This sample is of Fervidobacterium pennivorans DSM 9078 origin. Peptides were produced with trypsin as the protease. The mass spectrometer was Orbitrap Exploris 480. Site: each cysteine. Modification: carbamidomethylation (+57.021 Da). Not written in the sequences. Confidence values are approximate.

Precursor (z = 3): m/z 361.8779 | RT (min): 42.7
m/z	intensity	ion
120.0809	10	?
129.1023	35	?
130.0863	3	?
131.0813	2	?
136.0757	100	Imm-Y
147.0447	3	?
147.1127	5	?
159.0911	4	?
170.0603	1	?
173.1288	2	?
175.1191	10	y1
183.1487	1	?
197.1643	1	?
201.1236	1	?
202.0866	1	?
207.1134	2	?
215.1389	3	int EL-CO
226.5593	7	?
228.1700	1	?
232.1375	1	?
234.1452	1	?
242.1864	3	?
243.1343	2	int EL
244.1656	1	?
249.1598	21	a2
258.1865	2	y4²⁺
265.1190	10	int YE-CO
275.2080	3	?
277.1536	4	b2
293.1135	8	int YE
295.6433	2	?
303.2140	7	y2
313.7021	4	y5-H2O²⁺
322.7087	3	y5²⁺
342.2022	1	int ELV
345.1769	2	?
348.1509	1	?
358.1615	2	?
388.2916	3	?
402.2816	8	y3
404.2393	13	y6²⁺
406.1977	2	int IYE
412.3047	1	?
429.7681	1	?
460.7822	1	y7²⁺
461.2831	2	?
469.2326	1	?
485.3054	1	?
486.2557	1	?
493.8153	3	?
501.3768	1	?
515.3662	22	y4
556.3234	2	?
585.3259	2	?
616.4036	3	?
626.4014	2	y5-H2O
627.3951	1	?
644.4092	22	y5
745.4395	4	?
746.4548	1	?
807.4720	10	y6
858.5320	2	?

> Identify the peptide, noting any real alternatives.
YIYELVKR (99%)
Another precursor seems to contribute: VKLEDILKK/3 at m/z 362.57, with y1 147.1127, b2 228.1700, y2 275.2080, y3 388.2916, y4 501.3768, b5 585.3259, y5 616.4036, y7 858.5320